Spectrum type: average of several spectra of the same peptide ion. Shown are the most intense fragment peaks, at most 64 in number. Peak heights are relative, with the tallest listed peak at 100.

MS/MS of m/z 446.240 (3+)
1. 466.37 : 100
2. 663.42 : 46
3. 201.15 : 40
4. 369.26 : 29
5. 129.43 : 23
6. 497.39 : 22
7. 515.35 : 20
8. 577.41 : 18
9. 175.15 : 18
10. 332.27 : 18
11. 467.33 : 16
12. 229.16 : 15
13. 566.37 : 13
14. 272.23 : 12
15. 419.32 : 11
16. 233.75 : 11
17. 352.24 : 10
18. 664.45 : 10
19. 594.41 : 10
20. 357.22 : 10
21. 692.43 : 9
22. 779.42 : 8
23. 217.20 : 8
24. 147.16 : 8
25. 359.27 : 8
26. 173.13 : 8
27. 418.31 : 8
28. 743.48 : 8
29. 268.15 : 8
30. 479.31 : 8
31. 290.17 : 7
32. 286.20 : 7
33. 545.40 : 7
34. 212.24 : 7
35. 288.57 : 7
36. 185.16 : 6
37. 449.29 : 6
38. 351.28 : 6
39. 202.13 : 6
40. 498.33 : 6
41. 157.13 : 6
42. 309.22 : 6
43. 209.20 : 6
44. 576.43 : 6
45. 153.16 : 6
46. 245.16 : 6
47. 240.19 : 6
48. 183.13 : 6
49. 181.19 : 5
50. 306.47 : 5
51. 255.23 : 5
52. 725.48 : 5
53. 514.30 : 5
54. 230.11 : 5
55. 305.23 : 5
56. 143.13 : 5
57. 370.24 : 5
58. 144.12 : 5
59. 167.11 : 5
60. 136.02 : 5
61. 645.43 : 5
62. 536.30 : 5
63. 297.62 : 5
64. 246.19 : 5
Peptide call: KTPSTPMQPPPR [99%]
PTMs: none
Bonds covered: 7 of 11
Stretches of unproven order: K1-T5
Explained peaks: 157.13 [y1-H2O] | 175.15 [y1] | 212.24 [b2-H2O] | 233.75 [y4(2+)] | 255.23 [y2-NH3] | 272.23 [y2] | 309.22 [b3-H2O] | 351.28 [y3-H2O] | 352.24 [y3-NH3] | 369.26 [y3] | 370.24 [y3 isotope] | 449.29 [y4-NH3] | 466.37 [y4] | 467.33 [y4 isotope] | 515.35 [b5] | 577.41 [y5-NH3] | 594.41 [y5] | 725.48 [y6] | 743.48 [b7]

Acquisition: The sample derives from Zea mays. Spectra were acquired by HCD fragmentation. Low-resolution MS/MS; allow 0.5 m/z on fragment masses.